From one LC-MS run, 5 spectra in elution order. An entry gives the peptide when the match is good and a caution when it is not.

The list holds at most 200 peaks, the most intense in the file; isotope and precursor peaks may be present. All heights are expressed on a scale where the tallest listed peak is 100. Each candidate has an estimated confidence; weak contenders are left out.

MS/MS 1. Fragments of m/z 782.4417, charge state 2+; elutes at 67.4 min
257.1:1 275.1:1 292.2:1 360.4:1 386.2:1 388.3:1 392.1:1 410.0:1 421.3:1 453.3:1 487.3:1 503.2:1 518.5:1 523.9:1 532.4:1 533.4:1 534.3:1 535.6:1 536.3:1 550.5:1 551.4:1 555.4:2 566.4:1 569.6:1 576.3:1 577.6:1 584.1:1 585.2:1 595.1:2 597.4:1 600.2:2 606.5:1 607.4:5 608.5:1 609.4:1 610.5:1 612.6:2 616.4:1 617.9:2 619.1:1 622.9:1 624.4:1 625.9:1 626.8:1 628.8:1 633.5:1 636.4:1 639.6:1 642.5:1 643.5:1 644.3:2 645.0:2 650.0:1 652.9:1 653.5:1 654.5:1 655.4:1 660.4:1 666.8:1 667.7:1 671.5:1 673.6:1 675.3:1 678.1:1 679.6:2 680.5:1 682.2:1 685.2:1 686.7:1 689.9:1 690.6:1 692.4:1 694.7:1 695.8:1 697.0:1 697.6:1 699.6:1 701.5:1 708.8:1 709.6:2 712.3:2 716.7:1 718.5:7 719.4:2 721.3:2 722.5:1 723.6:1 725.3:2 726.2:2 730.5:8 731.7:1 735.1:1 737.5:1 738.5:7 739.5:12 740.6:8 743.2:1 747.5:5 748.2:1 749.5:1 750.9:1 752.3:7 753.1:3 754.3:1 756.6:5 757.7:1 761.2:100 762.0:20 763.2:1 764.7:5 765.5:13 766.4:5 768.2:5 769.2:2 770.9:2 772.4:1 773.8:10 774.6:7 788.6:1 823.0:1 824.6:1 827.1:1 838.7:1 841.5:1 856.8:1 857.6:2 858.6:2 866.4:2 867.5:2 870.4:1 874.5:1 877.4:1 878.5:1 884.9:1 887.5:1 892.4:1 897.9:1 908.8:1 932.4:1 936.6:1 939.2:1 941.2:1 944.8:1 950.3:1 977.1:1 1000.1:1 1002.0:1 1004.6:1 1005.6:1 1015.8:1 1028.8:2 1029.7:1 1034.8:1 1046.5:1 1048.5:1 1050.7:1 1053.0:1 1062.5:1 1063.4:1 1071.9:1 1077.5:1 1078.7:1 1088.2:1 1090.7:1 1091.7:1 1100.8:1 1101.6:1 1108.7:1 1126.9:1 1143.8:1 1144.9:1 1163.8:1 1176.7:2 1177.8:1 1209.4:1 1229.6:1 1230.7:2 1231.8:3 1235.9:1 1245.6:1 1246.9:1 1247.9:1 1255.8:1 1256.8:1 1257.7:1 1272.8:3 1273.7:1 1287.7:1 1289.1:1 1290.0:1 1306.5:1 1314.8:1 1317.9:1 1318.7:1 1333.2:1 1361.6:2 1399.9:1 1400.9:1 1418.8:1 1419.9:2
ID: no confident match

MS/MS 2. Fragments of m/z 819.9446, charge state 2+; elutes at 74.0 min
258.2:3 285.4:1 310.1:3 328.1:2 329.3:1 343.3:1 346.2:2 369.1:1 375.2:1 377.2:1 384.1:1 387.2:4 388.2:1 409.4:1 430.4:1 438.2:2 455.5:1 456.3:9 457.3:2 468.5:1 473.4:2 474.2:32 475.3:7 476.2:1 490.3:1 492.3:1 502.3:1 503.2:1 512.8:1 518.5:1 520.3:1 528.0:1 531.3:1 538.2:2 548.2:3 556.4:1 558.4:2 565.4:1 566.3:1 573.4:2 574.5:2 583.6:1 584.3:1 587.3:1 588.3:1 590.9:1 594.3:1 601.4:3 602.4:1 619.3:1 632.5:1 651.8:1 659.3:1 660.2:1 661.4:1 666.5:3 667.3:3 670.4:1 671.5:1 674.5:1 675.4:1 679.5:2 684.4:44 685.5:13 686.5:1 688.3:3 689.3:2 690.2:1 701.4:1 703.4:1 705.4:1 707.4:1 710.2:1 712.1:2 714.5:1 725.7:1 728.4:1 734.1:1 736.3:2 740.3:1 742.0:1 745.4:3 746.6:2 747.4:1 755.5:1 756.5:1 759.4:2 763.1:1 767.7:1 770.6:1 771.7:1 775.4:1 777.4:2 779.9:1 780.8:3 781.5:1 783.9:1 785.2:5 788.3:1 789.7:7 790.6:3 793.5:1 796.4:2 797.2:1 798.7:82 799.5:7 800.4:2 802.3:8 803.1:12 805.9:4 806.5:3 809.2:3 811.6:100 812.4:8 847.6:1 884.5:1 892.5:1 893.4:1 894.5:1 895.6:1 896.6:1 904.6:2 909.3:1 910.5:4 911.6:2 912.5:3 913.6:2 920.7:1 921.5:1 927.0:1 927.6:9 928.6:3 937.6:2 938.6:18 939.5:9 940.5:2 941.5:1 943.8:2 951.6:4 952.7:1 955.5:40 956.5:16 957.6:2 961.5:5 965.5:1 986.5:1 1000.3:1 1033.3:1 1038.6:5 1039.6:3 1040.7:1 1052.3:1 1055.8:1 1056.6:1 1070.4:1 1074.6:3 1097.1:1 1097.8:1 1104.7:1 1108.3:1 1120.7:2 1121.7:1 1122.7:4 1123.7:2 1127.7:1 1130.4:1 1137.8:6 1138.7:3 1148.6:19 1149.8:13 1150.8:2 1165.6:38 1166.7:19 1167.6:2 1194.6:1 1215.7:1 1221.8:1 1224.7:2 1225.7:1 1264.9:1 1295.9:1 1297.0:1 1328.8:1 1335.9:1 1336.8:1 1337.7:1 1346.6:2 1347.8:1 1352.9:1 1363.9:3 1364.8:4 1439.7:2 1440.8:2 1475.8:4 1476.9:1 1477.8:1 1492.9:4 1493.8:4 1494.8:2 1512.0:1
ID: (carb)-RSGASVSGPIPLPTEK 0.85
Theoretical neutral mass: 1637.8737 Da; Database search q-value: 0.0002; From protein: Small ribosomal subunit protein uS10 (rpsJ, P21471); Species: Bacillus subtilis
What each peak is: [(258.2, "y2-H2O"), (387.2, "a4"), (456.3, "y4-H2O"), (474.2, "y4"), (475.3, "y4 M+1"), (601.4, "b6"), (602.4, "b6 M+1"), (666.5, "y6-H2O"), (684.4, "y6"), (685.5, "y6 M+1"), (688.3, "b7"), (745.4, "b8"), (938.6, "b10-NH3"), (939.5, "b10-NH3 M+1"), (951.6, "y9"), (952.7, "y9 M+1"), (955.5, "b10"), (956.5, "b10 M+1"), (1038.6, "y10"), (1039.6, "y10 M+1"), (1120.7, "y11-NH3"), (1121.7, "y11-NH3 M+1"), (1148.6, "b12-NH3"), (1149.8, "b12-NH3 M+1"), (1165.6, "b12"), (1166.7, "b12 M+1"), (1475.8, "b15-NH3"), (1476.9, "b15-NH3 M+1"), (1492.9, "b15"), (1493.8, "b15 M+1")]

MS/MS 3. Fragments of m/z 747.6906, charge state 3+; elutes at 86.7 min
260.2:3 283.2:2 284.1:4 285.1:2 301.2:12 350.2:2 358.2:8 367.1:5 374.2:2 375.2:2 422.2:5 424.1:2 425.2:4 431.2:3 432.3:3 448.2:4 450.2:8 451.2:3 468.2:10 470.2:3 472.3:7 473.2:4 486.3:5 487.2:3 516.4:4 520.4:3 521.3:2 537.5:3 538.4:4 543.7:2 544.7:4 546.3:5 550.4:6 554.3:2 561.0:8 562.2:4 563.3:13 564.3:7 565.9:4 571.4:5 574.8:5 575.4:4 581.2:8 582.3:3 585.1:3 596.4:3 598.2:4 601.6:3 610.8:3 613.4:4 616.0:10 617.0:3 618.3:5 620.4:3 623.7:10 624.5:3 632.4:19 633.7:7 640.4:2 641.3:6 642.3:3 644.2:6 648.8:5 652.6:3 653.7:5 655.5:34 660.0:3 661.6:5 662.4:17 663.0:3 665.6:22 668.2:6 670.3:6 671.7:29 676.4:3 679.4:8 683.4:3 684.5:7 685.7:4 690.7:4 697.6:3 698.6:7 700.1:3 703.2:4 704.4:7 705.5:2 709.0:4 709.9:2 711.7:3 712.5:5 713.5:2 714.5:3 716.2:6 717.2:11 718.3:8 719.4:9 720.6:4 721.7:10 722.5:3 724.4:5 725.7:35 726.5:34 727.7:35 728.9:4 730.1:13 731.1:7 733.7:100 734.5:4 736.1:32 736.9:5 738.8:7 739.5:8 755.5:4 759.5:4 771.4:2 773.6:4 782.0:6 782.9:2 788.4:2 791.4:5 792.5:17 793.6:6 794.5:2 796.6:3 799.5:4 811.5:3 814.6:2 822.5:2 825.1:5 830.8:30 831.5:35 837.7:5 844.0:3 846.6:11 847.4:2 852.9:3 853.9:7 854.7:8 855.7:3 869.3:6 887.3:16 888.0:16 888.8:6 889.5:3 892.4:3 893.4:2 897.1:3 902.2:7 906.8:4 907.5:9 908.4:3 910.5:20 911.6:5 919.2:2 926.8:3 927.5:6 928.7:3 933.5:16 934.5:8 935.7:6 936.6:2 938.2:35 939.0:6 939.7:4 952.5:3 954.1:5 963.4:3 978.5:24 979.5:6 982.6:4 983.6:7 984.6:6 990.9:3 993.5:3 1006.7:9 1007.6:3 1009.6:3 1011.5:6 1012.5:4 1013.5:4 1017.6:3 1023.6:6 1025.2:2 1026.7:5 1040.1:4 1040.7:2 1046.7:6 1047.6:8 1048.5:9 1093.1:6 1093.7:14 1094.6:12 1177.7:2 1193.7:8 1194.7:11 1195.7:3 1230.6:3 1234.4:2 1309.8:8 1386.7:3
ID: (carb)-GEHTLPIYGHDADIEQFQK 0.80
What each peak is: [(367.1, "b3"), (468.2, "b4"), (550.4, "y4"), (563.3, "b5-H2O"), (564.3, "b5-H2O M+1"), (581.2, "b5"), (582.3, "b5 M+1"), (616.0, "y10^2"), (632.4, "b11^2"), (662.4, "y5-NH3"), (671.7, "y17^3"), (679.4, "y5"), (725.7, "b13^2 or y12^2"), (791.4, "b7"), (792.5, "y6"), (793.6, "y6 M+1"), (830.8, "y14^2"), (846.6, "b15^2"), (887.3, "y15^2"), (907.5, "y7"), (908.4, "y7 M+1"), (910.5, "b16^2"), (938.2, "y16^2"), (978.5, "y8"), (979.5, "y8 M+1"), (1006.7, "y17^2"), (1011.5, "b9"), (1012.5, "b9 M+1"), (1048.5, "b18^2"), (1093.7, "y9"), (1094.6, "y9 M+1"), (1230.6, "y10")]

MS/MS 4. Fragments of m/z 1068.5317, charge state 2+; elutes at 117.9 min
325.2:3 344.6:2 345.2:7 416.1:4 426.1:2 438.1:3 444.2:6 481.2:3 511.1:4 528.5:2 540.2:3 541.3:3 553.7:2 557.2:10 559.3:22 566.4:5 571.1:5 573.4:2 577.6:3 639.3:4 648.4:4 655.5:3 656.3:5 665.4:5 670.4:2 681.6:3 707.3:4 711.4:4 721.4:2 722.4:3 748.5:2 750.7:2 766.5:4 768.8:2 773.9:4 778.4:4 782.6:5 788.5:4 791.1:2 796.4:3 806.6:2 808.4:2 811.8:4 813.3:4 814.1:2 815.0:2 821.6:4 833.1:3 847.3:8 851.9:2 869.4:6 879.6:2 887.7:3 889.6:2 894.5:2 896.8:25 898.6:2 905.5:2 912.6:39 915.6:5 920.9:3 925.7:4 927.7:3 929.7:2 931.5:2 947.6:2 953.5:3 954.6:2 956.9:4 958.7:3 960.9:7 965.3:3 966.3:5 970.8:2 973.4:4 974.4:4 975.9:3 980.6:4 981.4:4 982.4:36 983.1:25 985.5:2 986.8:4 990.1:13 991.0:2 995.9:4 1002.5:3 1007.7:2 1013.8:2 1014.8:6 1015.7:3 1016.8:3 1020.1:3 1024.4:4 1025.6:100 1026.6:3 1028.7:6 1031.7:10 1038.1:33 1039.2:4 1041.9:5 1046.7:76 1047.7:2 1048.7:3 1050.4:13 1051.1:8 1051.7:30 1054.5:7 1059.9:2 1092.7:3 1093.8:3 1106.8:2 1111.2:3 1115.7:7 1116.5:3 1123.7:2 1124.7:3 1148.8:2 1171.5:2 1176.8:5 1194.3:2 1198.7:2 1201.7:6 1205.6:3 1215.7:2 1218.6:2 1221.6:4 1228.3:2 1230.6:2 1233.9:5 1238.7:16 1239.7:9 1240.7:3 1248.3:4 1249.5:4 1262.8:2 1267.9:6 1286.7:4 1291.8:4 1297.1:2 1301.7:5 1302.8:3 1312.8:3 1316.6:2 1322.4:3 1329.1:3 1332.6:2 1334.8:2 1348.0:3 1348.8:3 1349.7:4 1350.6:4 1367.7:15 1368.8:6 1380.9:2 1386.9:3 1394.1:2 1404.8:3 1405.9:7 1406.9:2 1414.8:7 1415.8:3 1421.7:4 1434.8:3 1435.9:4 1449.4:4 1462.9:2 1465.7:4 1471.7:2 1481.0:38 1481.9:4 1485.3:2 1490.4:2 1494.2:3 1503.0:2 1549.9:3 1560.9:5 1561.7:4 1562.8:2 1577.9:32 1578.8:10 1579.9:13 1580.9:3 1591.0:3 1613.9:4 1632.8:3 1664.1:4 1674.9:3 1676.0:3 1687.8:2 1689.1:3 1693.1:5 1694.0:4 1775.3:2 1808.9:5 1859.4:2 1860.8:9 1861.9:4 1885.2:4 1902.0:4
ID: (cam)-DGDVLVLENVRFYPGEEK 0.65 / D(cam)GDVLVLENVRFYPGEEK 0.05
The site of the modification is ambiguous.
What each peak is for the first candidate: [(345.2, "b3"), (557.2, "b5"), (559.3, "y5"), (656.3, "b6"), (722.4, "y6"), (847.3, "y14^2"), (869.4, "y7"), (896.8, "y15^2"), (898.6, "b8"), (982.4, "y17^2"), (1025.6, "y8"), (1026.6, "y8 M+1"), (1124.7, "y9"), (1238.7, "y10"), (1239.7, "y10 M+1"), (1349.7, "y11-H2O"), (1367.7, "y11"), (1368.8, "y11 M+1"), (1414.8, "b12"), (1415.8, "b12 M+1"), (1481.0, "y12"), (1481.9, "y12 M+1"), (1577.9, "b13"), (1578.8, "b13 M+1"), (1579.9, "y13"), (1580.9, "y13 M+1"), (1693.1, "y14"), (1694.0, "y14 M+1"), (1860.8, "b16"), (1861.9, "b16 M+1")]

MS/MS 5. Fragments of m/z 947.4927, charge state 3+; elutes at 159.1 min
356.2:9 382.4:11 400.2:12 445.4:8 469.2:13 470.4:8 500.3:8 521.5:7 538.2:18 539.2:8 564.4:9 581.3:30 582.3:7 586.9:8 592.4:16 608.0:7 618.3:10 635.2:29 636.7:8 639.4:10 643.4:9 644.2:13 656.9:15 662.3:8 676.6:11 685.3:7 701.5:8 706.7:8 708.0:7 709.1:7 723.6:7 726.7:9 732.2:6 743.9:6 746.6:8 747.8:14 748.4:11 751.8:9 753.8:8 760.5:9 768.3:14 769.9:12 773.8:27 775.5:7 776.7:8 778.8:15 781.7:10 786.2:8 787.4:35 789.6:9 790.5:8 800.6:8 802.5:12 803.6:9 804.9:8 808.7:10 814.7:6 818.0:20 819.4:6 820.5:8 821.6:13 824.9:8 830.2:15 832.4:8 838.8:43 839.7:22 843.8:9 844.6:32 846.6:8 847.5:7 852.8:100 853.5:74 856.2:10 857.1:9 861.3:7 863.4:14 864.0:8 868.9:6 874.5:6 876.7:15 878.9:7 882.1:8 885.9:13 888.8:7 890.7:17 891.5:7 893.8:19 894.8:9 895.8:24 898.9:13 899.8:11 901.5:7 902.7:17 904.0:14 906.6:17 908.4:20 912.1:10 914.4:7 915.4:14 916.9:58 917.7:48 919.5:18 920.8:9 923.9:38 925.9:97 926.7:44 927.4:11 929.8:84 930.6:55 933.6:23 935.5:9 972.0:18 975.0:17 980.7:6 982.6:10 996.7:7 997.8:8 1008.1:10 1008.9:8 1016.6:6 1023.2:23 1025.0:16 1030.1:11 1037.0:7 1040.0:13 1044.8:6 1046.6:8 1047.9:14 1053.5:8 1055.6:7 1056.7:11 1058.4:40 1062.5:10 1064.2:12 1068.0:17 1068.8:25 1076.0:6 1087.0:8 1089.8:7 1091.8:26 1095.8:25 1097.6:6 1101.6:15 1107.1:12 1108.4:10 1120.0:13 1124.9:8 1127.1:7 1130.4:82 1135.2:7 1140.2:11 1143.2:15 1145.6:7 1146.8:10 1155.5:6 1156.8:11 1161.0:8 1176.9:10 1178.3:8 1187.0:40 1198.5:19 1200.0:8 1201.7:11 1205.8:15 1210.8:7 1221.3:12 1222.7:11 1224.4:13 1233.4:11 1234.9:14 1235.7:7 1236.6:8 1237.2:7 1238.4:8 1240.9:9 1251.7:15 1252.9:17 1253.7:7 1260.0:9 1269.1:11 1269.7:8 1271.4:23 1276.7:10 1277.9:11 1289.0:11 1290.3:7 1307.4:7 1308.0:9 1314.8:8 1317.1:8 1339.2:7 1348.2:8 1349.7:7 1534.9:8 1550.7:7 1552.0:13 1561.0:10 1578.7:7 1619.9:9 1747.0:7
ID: (carb)-GALAILGSGDPGAVIQAIENEDEAFLVK 0.40
What each peak is: [(356.2, "b4"), (469.2, "b5"), (564.4, "b6-H2O"), (639.4, "b7"), (821.6, "y7"), (923.9, "y17^2"), (972.0, "y18^2"), (1058.4, "y20^2"), (1068.0, "b22^2"), (1101.6, "y21^2"), (1130.4, "y22^2"), (1187.0, "y23^2"), (1222.7, "b14"), (1534.9, "b17")]

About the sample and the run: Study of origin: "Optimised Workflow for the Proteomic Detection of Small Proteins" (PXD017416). Material from Bacillus subtilis subsp. subtilis str. 168 was analysed. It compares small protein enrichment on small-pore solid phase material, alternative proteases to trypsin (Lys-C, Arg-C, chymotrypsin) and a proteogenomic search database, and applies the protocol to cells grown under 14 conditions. Cells sonicated; optional small-protein enrichment on 8.5 nm pore styrene-divinylbenzene resin; TCEP/iodoacetamide; digestion with trypsin, Lys-C or Arg-C (RapiGest in main experiment); C18 tips; nanoLC C18 20 cm; top20 CID on Orbitrap Elite or top10 HCD on Q Exactive. Experimental condition: strain: 168 trp+; material: cells; extract: Lys-C digest; method: LTQ Orbitrap Elite, CID. Digestion was done with trypsin. Which fragmentation method? CID. Low-resolution MS/MS; allow 0.5 m/z on fragment masses.